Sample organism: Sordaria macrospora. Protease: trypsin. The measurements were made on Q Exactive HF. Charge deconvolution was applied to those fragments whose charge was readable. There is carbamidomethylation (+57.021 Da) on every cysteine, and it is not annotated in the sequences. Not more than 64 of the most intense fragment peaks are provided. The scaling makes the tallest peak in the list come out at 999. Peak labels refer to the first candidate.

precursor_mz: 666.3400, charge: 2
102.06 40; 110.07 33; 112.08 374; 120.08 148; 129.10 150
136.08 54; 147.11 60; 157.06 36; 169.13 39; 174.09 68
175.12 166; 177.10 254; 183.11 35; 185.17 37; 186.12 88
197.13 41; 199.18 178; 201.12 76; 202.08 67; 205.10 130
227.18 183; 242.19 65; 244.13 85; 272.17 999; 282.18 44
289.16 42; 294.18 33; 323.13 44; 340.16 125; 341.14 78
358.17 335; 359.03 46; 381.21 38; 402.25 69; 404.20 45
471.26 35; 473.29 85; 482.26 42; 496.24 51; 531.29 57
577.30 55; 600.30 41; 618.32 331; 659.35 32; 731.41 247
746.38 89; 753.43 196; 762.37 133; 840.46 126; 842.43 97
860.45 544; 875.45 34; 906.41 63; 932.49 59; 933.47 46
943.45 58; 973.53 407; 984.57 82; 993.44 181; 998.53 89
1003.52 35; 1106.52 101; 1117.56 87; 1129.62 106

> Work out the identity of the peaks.
175.12 → y1
272.17 → y2
753.43 → y7
840.46 → y8
471.26 → y9^2+
998.53 → y10
205.10 → b2
177.10 → a2
482.26 → internal-PVLGD
102.06 → imm. E
120.08 → imm. F

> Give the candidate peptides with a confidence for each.
GFEGTSPVLGDPR
Confidence: high, 90%
Other candidates: none

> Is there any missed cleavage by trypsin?
None present.

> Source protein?
Polyketide synthase protein (SMACR_00527, A0A8S8ZZJ1), residues 2246 to 2258.

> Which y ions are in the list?
y1, y2, y7, y8, y9 and y10.

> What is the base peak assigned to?
mz=272.17; ion=y2; description=the last 2 residues (PR), charge 1+